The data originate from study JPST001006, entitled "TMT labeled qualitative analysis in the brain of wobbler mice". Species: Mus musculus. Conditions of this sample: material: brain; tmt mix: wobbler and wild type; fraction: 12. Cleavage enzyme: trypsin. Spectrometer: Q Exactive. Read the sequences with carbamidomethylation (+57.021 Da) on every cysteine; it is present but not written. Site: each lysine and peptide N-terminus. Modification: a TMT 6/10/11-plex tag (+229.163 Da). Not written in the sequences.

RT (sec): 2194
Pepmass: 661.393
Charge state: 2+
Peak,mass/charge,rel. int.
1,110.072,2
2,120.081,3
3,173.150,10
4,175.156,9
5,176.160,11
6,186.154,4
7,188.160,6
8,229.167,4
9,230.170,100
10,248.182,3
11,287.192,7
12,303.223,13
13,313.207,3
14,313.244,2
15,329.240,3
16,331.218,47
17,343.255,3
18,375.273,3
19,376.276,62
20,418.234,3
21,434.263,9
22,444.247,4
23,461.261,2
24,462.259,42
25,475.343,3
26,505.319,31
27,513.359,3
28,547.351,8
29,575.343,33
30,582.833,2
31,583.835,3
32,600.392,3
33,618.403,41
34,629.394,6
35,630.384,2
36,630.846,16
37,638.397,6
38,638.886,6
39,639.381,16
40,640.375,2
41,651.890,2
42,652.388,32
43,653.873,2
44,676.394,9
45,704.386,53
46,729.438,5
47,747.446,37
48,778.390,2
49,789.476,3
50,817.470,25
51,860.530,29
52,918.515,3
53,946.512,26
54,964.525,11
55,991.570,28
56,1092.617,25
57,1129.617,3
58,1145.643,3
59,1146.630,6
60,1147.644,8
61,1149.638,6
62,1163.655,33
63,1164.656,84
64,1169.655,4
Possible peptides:
#1 TMLELEK	confident, 99%
Molecular formula: C53[13C]8H106N10[15N]2O17S
Theoretical neutral mass: 1320.7729 Da
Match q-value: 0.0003
Source protein: Secernin-1 (Scrn1, Q9CZC8)
Residues: 371-377
Organism: Mus musculus
Fragment matches:
- intact tag, 230.170
- a1, 303.223
- b1, 331.218
- y1, 376.276
- a2, 434.263
- b2-H2O, 444.247
- b2, 462.259
- y2, 505.319
- a3, 547.351
- b3, 575.343
- y3-H2O, 600.392
- y3, 618.403
- precursor-H2O++, 652.388
- a4, 676.394
- b4, 704.386
- y4-H2O, 729.438
- y4, 747.446
- a5, 789.476
- b5, 817.470
- y5, 860.530
- a6, 918.515
- b6, 946.512
- y6, 991.570